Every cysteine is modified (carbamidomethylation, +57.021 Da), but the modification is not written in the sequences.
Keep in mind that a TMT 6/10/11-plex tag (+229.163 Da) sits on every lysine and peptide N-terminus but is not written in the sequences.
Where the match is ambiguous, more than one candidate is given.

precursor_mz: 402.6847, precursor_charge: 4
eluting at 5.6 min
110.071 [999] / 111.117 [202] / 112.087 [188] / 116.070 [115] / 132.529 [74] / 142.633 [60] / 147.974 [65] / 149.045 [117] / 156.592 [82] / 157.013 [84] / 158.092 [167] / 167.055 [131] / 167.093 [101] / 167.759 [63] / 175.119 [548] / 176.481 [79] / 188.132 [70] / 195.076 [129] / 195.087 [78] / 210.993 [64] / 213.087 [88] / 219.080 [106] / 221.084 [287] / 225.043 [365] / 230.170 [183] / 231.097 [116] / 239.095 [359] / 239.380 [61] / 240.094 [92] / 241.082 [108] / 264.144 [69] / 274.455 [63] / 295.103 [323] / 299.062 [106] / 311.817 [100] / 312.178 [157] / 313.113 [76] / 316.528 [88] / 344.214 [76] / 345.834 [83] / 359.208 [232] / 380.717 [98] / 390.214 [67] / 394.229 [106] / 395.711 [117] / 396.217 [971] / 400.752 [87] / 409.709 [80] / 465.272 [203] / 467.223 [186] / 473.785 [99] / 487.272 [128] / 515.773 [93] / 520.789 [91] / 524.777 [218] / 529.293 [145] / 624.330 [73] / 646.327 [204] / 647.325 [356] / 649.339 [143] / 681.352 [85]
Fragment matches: immonium H at 110.07, immonium R-NH3 at 112.09, y2++ at 156.59, y1-NH3 at 158.09, y1 at 175.12, whole tag at 230.17, b6+++ at 311.82, y2 at 312.18, b5++ at 409.71, b6++ at 467.22, b2 at 487.27, b3 at 624.33, b4 at 681.35
Likeliest peptide: EQHGHDESM(ox)HR
Confidence: 0.99
Formula: C61[13C]4H99N22[15N]O23S
From protein: Probable D-lactate dehydrogenase, mitochondrial (Ldhd, Q7TNG8)
Location: 52-62
Residues the ladder does not order: E1-Q2, E7-M9

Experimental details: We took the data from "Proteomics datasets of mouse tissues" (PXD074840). Organism of origin: Mus musculus. Sample conditions: strain: C57BL/6N; sex: male and female mixed in TMT set. Cleavage enzyme: trypsin. Instrument = Orbitrap Exploris 240; fragmentation = HCD.